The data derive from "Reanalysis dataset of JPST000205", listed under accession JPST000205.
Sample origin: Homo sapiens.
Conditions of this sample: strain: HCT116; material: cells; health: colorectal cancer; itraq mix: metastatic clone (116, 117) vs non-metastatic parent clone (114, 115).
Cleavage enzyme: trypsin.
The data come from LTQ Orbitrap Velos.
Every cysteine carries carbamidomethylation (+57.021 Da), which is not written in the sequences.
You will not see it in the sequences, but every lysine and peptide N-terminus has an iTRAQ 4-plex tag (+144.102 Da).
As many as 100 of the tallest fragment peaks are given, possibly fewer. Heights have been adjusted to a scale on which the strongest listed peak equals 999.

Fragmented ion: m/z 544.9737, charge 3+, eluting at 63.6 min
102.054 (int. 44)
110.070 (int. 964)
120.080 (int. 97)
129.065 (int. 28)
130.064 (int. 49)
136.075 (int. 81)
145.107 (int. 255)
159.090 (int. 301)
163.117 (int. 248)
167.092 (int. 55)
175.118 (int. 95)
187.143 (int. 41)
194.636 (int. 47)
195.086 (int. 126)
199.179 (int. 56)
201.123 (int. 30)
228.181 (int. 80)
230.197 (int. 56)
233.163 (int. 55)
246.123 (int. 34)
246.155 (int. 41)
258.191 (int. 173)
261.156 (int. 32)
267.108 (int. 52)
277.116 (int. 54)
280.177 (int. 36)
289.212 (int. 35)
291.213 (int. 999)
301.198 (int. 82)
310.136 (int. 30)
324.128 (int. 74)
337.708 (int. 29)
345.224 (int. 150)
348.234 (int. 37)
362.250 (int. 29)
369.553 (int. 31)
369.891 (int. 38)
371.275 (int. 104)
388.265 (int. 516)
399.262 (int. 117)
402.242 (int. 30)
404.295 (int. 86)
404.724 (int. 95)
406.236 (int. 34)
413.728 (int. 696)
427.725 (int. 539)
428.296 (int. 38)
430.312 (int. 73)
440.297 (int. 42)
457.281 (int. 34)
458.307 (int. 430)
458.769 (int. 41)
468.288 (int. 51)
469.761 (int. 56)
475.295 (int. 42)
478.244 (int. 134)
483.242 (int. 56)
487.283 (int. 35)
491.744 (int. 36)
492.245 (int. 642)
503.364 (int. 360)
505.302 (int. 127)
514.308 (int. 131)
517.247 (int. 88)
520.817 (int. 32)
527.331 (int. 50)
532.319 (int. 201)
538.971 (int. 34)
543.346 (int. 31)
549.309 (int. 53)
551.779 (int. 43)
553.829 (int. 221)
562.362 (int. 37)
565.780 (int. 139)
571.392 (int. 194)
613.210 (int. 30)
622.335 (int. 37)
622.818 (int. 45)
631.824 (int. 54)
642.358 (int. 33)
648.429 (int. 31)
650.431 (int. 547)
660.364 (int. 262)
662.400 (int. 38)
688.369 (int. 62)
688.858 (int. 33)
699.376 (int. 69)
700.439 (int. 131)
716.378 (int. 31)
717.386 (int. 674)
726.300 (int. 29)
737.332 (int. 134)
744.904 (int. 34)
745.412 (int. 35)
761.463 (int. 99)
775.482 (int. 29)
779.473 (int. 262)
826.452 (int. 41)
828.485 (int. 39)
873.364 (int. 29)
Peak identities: y1 +K = 291.21, y3 +IV = 503.36, y4 +F = 650.43, y5 +E = 779.47, y6++ +H = 458.77, y7++ +G = 487.28, y10++ +SSD = 631.82, y11++ +I = 688.37, b1 +L = 258.19, b2 +I = 371.28, b3 +S = 458.31, b5 +SD = 660.36, b6 +G = 717.39, b7++ +H = 427.73, b8++ +E = 492.25, b9++ +F = 565.78, y5-H2O = 761.46, y10-H2O++ = 622.82, b3-H2O = 440.30, b4-H2O = 527.33, b5-H2O = 642.36, b6-H2O = 699.38, b8-H2O++ = 483.24, a1 = 230.20, a3 = 430.31, parent-H2O+++ = 538.97, int(GH-CO) = 167.09, int(GH) = 195.09, int(IS) = 201.12, int(FI-CO) = 233.16, int(FI) = 261.16, int(HE) = 267.11, int(EF) = 277.12, int(GHE) = 324.13, immonium E = 102.05, immonium H = 110.07, immonium F = 120.08, intact tag = 145.11
Proposed peptide: LISSDGHEFIVK
Estimated probability: 0.99
Modifications: only the fixed ones
Calculated mass: 1631.9126 Da
Precursor error: -8.2 ppm
Explained intensity: 59%
Cleavages seen: 9 of 11
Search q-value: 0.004
Source protein: Elongin-C (ELOC, Q15369)
Species: Homo sapiens
Observed mass: 1631.899 Da